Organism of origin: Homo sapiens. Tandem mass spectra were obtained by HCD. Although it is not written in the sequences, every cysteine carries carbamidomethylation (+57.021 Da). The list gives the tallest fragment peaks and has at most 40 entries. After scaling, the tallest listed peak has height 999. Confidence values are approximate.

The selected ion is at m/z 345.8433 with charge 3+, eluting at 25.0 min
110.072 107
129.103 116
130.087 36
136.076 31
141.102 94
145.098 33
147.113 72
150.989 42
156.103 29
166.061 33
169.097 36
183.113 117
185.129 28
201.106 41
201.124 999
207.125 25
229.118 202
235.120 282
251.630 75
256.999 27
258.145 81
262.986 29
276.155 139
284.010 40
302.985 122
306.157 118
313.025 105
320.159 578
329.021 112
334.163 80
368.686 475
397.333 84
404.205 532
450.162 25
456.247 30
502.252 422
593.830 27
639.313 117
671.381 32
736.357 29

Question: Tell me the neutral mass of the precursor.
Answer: 1034.508 Da [(m/z − 1.00728) × 3].

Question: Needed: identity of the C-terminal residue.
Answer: K, that is, lysine.

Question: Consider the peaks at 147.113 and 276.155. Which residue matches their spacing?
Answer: A residue mass of 129.043, that of glutamate (E), matches the observed gap of 129.042.

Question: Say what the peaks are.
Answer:
110.072 imm(H)
129.103 y1-H2O
130.087 y1-NH3
141.102 int. AP-CO
147.113 y1
169.097 int. AP
185.129 int. LA
201.124 a2
207.125 int. PH-CO
229.118 b2
235.120 int. PH
251.630 y4(2+)
258.145 y2-H2O
276.155 y2
306.157 int. APH
320.159 y5(2+)
368.686 y6(2+)
404.205 y7(2+)
502.252 y4
639.313 y5
736.357 y6

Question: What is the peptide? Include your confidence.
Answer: DLAPHPEEK [0.99]

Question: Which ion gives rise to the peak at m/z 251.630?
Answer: Assignment for m/z 251.630: y4(2+), i.e. the last 4 residues (PEEK), charge 2+.

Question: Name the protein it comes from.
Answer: Calcium uptake protein 1, mitochondrial (MICU1, Q9BPX6), residues 91 to 99.

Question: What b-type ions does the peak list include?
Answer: b2.